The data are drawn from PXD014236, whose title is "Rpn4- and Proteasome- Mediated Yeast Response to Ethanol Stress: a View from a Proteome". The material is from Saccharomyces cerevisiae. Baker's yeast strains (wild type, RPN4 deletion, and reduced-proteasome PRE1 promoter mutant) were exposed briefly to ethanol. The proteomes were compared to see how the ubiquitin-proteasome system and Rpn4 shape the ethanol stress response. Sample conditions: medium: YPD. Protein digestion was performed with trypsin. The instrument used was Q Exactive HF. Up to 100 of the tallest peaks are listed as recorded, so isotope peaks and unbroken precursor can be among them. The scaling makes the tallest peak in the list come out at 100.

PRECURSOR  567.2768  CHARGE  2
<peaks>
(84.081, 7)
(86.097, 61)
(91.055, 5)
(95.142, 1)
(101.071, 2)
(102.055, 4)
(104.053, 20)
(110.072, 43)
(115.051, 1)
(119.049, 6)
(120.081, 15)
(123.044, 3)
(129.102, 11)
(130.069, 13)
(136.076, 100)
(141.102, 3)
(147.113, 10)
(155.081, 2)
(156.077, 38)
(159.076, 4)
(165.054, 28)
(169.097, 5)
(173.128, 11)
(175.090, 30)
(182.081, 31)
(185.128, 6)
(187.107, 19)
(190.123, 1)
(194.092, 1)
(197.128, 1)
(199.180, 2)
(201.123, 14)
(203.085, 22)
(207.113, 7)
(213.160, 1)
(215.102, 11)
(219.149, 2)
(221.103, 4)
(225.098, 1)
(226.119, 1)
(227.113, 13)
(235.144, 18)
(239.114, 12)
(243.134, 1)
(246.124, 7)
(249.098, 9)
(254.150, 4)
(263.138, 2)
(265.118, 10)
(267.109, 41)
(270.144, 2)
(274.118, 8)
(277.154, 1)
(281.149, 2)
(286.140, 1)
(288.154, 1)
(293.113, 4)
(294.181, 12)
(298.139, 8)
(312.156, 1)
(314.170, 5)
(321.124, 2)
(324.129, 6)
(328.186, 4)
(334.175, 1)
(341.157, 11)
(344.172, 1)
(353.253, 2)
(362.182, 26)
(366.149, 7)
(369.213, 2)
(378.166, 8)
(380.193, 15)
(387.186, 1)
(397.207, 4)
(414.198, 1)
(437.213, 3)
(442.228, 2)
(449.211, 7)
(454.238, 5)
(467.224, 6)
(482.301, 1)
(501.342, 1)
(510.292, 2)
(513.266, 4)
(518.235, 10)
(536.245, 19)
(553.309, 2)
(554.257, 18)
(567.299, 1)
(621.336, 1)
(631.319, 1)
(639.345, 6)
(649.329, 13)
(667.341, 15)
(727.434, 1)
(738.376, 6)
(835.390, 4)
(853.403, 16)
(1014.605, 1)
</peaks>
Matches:
1) HELSSLADVY (0.99)
Error: -0.9 ppm
Share of listed intensity explained: 56%
Bond coverage: 8 of 9
From protein: Phosphoglycerate kinase (PGK1, P00560)
Location: 150-159
Observed mass: 1132.539 Da
Specificity: one end was not made by the enzyme
Stretches of unproven order: H1-E2
Fragment assignments: [(136.076, "imm(Y)"), (86.097, "imm(L/I)"), (110.072, "imm(H)"), (267.109, "b2"), (182.081, "y1"), (362.182, "b3-H2O"), (187.107, "int DV-CO"), (536.245, "b5-H2O"), (554.257, "b5"), (853.403, "b8"), (380.193, "b3"), (667.341, "b6"), (201.123, "int LS"), (649.329, "b6-H2O"), (239.114, "a2"), (215.102, "int DV"), (173.128, "int LS-CO"), (249.098, "b2-H2O"), (378.166, "y3-H2O"), (449.211, "b4-H2O"), (639.345, "a6"), (185.128, "int LA"), (467.224, "b4"), (738.376, "b7"), (835.390, "b8-H2O"), (102.055, "imm(E)"), (263.138, "y2-H2O"), (270.144, "int LSS-H2O"), (281.149, "y2"), (243.134, "int EL"), (288.154, "int LSS"), (334.175, "b6²⁺"), (387.186, "int SLAD"), (286.140, "int ADV")]